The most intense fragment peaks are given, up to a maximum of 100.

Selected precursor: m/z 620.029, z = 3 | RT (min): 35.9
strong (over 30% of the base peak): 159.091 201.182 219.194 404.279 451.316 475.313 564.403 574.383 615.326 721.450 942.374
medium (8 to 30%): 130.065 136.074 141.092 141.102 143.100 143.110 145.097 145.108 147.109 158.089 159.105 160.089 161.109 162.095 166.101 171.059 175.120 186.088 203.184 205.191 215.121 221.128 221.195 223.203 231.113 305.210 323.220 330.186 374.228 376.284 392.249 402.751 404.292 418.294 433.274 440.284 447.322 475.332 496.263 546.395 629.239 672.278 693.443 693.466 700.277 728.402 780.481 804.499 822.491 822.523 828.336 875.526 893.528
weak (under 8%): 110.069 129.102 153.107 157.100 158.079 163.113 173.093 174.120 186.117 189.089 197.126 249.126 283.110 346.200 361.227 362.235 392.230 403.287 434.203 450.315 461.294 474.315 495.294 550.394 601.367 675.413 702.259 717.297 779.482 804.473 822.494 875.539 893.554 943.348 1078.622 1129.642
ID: [+304.2054]-VAVFTANASEIK[+304.2054] (secure, 99%)
Calculated monoisotopic mass: 1857.0821 Da
Intensity explained: 36%
Order not fixed by the main ion series: N7-A8
Fragment ions: y1 at 451.316; y2 at 564.403; y3 at 693.443; y4 at 780.481; b1 at 404.279; b2 at 475.313; b3 at 574.383; b4 at 721.450; b5 at 822.494; b6 at 893.528; b8 at 1078.622; b5-H2O at 804.499; b6-H2O at 875.526; a1 at 376.284; a2 at 447.322; a3 at 546.395; int FTAN at 434.203; cleaved tag at 305.210

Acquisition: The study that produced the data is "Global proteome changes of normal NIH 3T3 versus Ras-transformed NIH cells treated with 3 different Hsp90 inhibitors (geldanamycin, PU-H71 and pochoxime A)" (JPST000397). The sample under study is from Mus musculus. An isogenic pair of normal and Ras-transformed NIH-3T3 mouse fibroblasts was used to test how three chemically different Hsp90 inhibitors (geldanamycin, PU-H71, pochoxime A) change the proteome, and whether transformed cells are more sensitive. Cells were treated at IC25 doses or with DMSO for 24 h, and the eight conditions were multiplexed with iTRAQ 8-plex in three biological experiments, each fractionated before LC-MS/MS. Sample details: material: cultured fibroblast cells; time: 24 h treatment; medium: DMEM with 10% fetal bovine serum; mixed in run: normal NIH-3T3 and Ras-transformed NIH-3T3 cells treated with vehicle (DMSO), geldanamycin, PU-H71 or pochoxime A. Proteolytic enzyme: trypsin. MS/MS acquired on TripleTOF 5600.